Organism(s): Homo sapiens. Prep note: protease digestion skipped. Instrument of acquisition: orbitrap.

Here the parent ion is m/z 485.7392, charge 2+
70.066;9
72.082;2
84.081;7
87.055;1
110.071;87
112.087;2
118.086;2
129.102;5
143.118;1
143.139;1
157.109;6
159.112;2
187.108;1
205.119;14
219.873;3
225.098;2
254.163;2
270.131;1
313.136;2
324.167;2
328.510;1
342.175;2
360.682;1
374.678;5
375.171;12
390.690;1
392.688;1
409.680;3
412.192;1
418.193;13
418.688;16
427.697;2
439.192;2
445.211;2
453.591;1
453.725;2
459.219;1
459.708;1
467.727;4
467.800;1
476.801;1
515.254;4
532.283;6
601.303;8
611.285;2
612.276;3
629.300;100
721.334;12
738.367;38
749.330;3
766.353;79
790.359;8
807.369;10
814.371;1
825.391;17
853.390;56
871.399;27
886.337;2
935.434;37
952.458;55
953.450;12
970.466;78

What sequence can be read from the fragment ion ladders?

Converting the precursor at m/z 485.7392 (2+) to neutral mass gives 969.464 Da.

y series, C-terminal residue first, counted from water plus a proton (19.018):
y1 118.086: +99.068 = V
y2 205.119: +87.033 = S
y3 342.175: +137.056 = H
y 814.371: +472.196 = a gap (residues unknown)
MH+ - last y ion: 156.10 = R

Series: b; read from: N-terminus; start: a proton (1.007):
b2 254.163: +253.156 = a gap that may be P + R (this step gives no order)
b 515.254: +261.091 = a gap that may be M(+15.99) + N (this step gives no order)
b 629.300: +114.046 = N
b 766.353: +137.053 = H
b 853.390: +87.037 = S
Gap between the last b ion and the whole peptide (MH+, less water): 99.07 = V

Between the cleavages of b 254.163 and y 814.371, by the precursor mass: 97.06 = P

That gives RP[261.091 Da]NHSV; these steps do not settle the rest.

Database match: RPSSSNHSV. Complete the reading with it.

Gap 261.091 -> SSS (261.096)
The whole peptide comes to 969.463 Da, against 969.464 measured.

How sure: 0.99
What each peak is:
- P immonium, 70.066
- V immonium, 72.082
- N immonium, 87.055
- H immonium, 110.071
- R-NH3 immonium, 112.087
- y1+, 118.086
- y2-H2O+, 187.108
- y2+, 205.119
- int. HS, 225.098
- b2+, 254.163
- b3-NH3+, 324.167
- y3+, 342.175
- b7-H2O++, 374.678
- b7-NH3++, 375.171
- b8-H2O++, 418.193
- b8-NH3++, 418.688
- y4-NH3+, 439.192
- b5+, 515.254
- a6+, 601.303
- b6-H2O+, 611.285
- b6-NH3+, 612.276
- b6+, 629.300
- a7+, 738.367
- b7-NH3+, 749.330
- b7+, 766.353
- y8+, 814.371
- a8+, 825.391
- b8+, 853.390
- parent+, 970.466